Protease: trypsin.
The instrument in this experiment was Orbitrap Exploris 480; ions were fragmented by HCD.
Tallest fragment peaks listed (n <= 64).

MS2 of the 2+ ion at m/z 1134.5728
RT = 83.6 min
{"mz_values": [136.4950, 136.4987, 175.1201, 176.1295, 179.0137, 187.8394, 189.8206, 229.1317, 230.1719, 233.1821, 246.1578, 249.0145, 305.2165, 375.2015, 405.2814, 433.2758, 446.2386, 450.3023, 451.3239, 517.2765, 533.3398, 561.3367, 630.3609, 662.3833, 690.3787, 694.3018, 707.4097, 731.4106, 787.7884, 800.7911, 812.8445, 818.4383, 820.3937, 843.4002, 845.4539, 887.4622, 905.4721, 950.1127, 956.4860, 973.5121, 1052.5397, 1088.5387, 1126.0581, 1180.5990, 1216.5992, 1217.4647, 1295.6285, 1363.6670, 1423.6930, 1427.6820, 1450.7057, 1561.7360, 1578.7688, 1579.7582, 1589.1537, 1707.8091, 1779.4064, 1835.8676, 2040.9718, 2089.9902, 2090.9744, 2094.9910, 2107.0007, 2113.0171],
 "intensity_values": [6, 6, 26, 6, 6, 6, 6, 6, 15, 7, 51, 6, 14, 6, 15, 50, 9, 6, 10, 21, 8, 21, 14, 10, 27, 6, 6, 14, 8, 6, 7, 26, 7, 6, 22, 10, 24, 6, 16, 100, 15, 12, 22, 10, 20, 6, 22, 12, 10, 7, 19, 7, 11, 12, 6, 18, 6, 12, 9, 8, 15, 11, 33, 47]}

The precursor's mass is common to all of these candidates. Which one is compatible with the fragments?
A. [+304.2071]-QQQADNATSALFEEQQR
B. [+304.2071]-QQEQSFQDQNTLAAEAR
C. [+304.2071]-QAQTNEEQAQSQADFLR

Chosen: B ([+304.2071]-QQEQSFQDQNTLAAEAR).

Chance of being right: 99%
Explained peaks: 175.12 y1, 229.13 y2-17, 246.16 y2, 305.22 whole tag, 375.20 y3, 405.28 a1, 433.28 b1, 446.24 y4, 517.28 y5, 533.34 a2, 561.34 b2, 630.36 y6, 662.38 a3, 690.38 b3, 731.41 y7, 818.44 b4, 845.45 y8, 887.46 b5-18, 905.47 b5, 956.49 y9-17, 973.51 y9, 1052.54 b6, 1088.54 y10, 1126.06 parent-17^2, 1180.60 b7, 1216.60 y11, 1295.63 b8, 1363.67 y12, 1423.69 b9, 1450.71 y13, 1561.74 y14-17, 1578.77 y14, 1707.81 y15, 1835.87 y16